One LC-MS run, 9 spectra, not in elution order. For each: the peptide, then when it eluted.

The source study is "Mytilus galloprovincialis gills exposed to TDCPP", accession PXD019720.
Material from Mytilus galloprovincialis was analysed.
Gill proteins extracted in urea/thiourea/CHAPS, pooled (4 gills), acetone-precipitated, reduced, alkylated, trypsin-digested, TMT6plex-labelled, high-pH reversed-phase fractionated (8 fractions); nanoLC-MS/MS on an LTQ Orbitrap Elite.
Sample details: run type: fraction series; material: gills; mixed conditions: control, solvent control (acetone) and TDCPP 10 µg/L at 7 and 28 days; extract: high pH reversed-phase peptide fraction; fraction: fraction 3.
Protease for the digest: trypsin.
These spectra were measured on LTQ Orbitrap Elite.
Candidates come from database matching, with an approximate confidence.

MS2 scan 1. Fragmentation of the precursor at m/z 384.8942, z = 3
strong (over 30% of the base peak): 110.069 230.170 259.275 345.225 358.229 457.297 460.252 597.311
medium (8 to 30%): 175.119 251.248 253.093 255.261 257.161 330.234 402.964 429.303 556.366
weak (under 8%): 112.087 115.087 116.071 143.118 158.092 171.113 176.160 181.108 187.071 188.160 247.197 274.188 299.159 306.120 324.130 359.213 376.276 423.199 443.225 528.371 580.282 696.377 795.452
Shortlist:
* [+229.1629]-QVVHDAVR - firm, 99%
Assignments:
- y1, 175.12
- y2, 274.19
- y3, 345.23
- y4, 460.25
- y5, 597.31
- y5^2, 299.16
- y6, 696.38
- y7, 795.45
- b1, 358.23
- b2, 457.30
- b3, 556.37
- y1-NH3, 158.09
- y2-NH3, 257.16
- y4-NH3, 443.23
- y5-NH3, 580.28
- a1, 330.23
- a2, 429.30
- a3, 528.37
- int(AV-CO), 143.12
- int(AV), 171.11
- int(DA), 187.07
- int(HD), 253.09
- int(HDA), 324.13
- int(VHDA), 423.20
- imm. H, 110.07
- imm. R-NH3, 112.09
- cleaved tag, 230.17
RT: 30.6 min

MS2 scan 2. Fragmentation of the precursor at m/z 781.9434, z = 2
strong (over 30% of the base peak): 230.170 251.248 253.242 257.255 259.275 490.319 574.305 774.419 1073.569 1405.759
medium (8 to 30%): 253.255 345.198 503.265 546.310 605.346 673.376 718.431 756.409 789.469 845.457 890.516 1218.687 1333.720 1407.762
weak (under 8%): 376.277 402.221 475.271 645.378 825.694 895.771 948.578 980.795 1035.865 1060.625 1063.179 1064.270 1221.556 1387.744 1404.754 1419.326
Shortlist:
* [+229.1629]-DGTAVTAIDNK[+229.1629] - firm, 99%
Assignments:
- y1, 376.28
- y2, 490.32
- y3, 605.35
- y4, 718.43
- y5, 789.47
- y6, 890.52
- y8, 1060.63
- y10, 1218.69
- b1, 345.20
- b2, 402.22
- b3, 503.27
- b4, 574.31
- b5, 673.38
- b6, 774.42
- b7, 845.46
- b9, 1073.57
- b6-H2O, 756.41
- a3, 475.27
- a4, 546.31
- a5, 645.38
- cleaved tag, 230.17
RT: 92.0 min

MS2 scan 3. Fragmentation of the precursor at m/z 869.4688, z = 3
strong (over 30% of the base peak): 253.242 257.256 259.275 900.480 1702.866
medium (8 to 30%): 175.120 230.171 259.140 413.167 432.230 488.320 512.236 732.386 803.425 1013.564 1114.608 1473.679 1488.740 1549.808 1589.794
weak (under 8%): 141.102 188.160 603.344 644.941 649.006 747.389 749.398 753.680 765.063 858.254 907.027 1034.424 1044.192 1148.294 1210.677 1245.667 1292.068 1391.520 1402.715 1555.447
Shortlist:
* [+229.1629]-SDK[+229.1629]DLTSGTETLPAEDVITR - firm, 99%
Assignments:
- y1, 175.12
- y4, 488.32
- y5, 603.34
- y6, 732.39
- y7, 803.43
- y8, 900.48
- y9, 1013.56
- y10, 1114.61
- y14, 1488.74
- y15, 1589.79
- y16, 1702.87
- b2, 432.23
- y2-NH3, 259.14
- b8-NH3, 1245.67
- int(PAED), 413.17
- int(PAEDV), 512.24
- cleaved tag, 230.17
RT: 124.8 min

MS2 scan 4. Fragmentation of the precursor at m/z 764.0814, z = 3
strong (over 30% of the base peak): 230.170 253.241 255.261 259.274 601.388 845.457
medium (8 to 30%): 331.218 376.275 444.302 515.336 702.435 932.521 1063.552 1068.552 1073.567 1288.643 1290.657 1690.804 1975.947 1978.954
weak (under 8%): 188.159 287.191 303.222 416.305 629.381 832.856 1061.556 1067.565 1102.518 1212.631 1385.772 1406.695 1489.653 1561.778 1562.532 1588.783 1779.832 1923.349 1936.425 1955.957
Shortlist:
* [+229.1629]-TIANTDLDRETETPQK[+229.1629] - firm, 99%
Assignments:
- y1, 376.28
- y3, 601.39
- y4, 702.44
- y6, 932.52
- y7, 1061.56
- b1, 331.22
- b2, 444.30
- b3, 515.34
- b4, 629.38
- b6, 845.46
- b8, 1073.57
- b12, 1588.78
- b9-NH3, 1212.63
- a1, 303.22
- a2, 416.31
- cleaved tag, 230.17
RT: 90.1 min

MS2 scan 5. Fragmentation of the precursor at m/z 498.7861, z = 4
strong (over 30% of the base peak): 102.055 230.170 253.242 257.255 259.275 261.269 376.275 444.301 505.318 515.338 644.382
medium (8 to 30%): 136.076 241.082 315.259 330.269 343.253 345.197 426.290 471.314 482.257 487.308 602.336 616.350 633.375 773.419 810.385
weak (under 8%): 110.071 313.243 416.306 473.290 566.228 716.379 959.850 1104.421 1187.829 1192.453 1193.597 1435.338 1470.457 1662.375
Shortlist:
* [+229.1629]-LTAEEK[+229.1629]DNQEK[+229.1629] - firm, 99%
Assignments:
- y1, 376.28
- y2, 505.32
- y3, 633.38
- b1, 343.25
- b2, 444.30
- b3, 515.34
- b4, 644.38
- b5, 773.42
- y2-H2O, 487.31
- y3-NH3, 616.35
- b2-H2O, 426.29
- a1, 315.26
- a2, 416.31
- int(K[+229.1629]D), 473.29
- int(EK[+229.1629]D), 602.34
- int(EK[+229.1629]DN), 716.38
- imm. E, 102.06
- cleaved tag, 230.17
RT: 68.2 min

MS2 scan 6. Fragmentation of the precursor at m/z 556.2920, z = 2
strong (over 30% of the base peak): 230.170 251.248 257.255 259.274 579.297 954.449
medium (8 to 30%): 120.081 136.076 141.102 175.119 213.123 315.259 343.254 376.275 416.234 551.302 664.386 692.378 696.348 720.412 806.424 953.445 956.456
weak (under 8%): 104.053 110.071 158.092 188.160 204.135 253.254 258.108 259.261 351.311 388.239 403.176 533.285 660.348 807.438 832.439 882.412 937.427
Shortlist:
* [+229.1629]-GEYINMR - firm, 99%
Assignments:
- y1, 175.12
- y4, 533.29
- y5, 696.35
- b2, 416.23
- b3, 579.30
- b4, 692.38
- b5, 806.42
- y1-NH3, 158.09
- y3-NH3, 403.18
- a2, 388.24
- a3, 551.30
- a4, 664.39
- imm. M, 104.05
- imm. Y, 136.08
- cleaved tag, 230.17
RT: 76.9 min

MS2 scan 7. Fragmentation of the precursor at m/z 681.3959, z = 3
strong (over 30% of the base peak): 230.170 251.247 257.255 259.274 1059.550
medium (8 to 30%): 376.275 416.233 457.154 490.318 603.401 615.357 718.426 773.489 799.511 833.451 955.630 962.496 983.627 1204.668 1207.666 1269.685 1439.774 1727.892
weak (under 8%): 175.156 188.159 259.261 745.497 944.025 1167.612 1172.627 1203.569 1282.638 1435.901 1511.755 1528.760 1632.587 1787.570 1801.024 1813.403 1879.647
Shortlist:
* [+229.1629]-GEK[+229.1629]PLPEDDINK[+229.1629] - firm, 99%
Assignments:
- y1, 376.28
- y2, 490.32
- y3, 603.40
- y4, 718.43
- y5, 833.45
- y6, 962.50
- y7, 1059.55
- y8, 1172.63
- y9, 1269.69
- b2, 416.23
- b3, 773.49
- b5, 983.63
- b9, 1439.77
- a3, 745.50
- a5, 955.63
- int(PEDD), 457.15
- cleaved tag, 230.17
RT: 92.3 min

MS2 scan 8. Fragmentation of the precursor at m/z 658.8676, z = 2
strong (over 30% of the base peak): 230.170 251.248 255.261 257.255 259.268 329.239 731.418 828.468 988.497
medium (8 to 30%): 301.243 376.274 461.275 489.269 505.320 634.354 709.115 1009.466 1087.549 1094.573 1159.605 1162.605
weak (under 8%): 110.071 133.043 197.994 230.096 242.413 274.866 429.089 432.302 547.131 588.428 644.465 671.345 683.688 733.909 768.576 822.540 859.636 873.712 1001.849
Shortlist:
* [+229.1629]-VC[+57.0215]PPEEK[+229.1629] - firm, 99%
Assignments:
- y1, 376.27
- y2, 505.32
- y3, 634.35
- y4, 731.42
- y5, 828.47
- y6, 988.50
- b1, 329.24
- b2, 489.27
- a1, 301.24
- a2, 461.28
- imm. C(cam), 133.04
- cleaved tag, 230.17
RT: 71.2 min

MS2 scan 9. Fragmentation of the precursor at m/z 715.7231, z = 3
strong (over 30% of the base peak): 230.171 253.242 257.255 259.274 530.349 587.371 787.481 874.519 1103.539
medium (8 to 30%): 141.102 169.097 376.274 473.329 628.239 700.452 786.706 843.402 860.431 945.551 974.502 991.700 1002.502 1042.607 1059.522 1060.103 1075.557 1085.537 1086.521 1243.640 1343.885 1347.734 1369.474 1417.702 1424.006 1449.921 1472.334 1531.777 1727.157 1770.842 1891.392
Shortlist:
* [+229.1629]-TREEDAATPASSLGGPK[+229.1629] - firm, 99%
Assignments:
- y1, 376.27
- y2, 473.33
- y3, 530.35
- y4, 587.37
- y5, 700.45
- y6, 787.48
- y7, 874.52
- y8, 945.55
- y9, 1042.61
- b5, 860.43
- b7, 1002.50
- b8, 1103.54
- b5-NH3, 843.40
- b8-H2O, 1085.54
- b8-NH3, 1086.52
- a7, 974.50
- a8, 1075.56
- int(PA-CO), 141.10
- int(PA), 169.10
- cleaved tag, 230.17
RT: 73.7 min